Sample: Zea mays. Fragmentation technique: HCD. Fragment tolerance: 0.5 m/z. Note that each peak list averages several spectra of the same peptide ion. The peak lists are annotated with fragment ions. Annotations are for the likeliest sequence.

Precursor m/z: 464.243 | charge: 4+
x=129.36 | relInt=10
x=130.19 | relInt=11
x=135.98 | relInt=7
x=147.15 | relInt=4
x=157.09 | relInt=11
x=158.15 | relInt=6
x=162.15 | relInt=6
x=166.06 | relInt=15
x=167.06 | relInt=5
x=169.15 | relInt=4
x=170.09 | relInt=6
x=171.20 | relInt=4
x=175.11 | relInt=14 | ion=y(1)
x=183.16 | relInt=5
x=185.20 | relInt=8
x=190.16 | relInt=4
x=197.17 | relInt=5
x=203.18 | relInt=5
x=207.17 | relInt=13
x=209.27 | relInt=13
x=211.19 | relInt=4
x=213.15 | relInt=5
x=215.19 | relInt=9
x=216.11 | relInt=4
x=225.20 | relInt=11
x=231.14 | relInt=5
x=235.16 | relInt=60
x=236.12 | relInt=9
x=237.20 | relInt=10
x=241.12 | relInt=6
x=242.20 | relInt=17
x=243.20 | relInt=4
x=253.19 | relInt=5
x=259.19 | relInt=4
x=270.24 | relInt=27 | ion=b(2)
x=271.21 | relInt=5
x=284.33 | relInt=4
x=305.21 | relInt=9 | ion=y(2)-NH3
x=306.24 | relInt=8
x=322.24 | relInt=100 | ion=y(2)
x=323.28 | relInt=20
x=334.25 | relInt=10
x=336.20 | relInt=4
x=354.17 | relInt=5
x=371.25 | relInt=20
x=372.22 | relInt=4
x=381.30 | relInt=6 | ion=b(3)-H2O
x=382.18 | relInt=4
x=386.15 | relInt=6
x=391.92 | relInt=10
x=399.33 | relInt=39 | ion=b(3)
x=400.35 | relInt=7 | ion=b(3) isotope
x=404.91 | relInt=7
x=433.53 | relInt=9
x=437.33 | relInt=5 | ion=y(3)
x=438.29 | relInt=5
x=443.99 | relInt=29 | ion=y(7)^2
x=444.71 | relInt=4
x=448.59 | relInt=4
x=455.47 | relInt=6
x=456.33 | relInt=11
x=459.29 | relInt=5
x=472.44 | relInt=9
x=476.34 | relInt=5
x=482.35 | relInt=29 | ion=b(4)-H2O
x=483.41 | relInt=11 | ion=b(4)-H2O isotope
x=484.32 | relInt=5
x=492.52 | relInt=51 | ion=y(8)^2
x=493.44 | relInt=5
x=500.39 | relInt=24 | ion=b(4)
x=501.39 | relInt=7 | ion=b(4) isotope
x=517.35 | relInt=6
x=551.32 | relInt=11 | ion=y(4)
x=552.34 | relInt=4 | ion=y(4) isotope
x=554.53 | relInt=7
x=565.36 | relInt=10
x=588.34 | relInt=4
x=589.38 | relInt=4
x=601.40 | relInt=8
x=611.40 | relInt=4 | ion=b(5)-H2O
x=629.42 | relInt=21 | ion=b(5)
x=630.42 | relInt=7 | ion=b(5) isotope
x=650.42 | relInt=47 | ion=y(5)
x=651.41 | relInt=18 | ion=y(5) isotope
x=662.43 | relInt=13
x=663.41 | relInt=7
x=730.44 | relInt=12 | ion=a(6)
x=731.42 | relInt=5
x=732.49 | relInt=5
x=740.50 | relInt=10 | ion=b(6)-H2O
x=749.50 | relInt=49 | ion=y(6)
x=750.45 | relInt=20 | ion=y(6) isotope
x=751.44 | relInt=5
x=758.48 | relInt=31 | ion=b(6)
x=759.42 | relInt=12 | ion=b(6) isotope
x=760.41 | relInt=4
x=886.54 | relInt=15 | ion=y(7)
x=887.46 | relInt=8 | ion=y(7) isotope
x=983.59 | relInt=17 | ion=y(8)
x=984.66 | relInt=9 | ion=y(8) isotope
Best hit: RLETEEIPHVVNDFR
Assignment confidence: 99%
Formula: C81H128N24O26
Monoisotopic mass: 1852.9432 Da
Backbone bonds with an ion: 13 of 14
Order not shown by the fragments: R1-L2